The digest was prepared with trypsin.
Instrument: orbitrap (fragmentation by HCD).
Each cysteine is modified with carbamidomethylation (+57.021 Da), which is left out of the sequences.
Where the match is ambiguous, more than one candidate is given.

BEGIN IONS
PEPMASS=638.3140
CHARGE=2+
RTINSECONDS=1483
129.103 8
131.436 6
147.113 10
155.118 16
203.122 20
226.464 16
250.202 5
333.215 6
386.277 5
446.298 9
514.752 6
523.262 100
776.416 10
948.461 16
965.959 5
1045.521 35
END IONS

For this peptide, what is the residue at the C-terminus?
Lysine (K)

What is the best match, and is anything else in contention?
VMPGDNTDISVK (confidence 99%)

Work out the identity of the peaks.
147.11 y1 | 333.22 y3 | 446.30 y4 | 776.42 y7 | 948.46 y9 | 1045.52 y10 | 523.26 y10(2+) | 129.10 y1-H2O | 514.75 y10-NH3(2+) | 203.12 a2

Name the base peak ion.
The signal at m/z 523.262 corresponds to y10(2+), namely the last 10 residues (PGDNTDISVK), charge 2+.